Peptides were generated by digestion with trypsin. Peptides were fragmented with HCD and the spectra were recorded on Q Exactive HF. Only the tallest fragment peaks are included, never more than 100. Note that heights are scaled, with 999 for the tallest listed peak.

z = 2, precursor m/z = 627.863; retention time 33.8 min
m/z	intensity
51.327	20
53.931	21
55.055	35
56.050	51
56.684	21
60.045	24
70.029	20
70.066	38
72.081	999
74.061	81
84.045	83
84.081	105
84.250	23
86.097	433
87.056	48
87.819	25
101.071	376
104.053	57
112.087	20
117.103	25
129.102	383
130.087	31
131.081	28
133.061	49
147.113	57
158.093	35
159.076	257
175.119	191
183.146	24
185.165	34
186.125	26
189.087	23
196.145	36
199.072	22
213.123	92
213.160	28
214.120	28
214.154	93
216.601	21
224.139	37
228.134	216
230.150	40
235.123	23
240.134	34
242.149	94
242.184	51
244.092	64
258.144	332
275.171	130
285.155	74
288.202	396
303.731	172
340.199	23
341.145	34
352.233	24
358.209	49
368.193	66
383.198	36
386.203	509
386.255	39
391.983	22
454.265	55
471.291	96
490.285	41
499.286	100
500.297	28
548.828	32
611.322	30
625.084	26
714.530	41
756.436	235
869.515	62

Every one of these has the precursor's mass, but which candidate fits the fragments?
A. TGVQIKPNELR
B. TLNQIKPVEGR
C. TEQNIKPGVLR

It's A: TGVQIKPNELR. How many b and y ions does each candidate match? 9 for A, 1 for B and 2 for C.

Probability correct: 0.99
Annotation: immonium V 72.081, b4 386.203, immonium L/I 86.097, y2 288.202, immonium Q 101.071, b3 258.144, b2 159.076, y6 756.436, int(VQ) 228.134, y1 175.119, immonium K-NH3 84.081, b5 499.286, a5 471.291, int(QI) 242.149, int(QI-CO) 214.154, immonium E-H2O 84.045, a1 74.061, int(GVQ) 285.155, b4-H2O 368.193, int(NE) 244.092, y7 869.515, int(IK) 242.184, a4 358.209, immonium N 87.056, y8-H2O^2 490.285, a3 230.150, immonium P 70.066, y1-NH3 158.093, int(PNE) 341.145, b3-H2O 240.134, y9^2 548.828, a2 131.081, int(KPN) 340.199, immonium R-NH3 112.087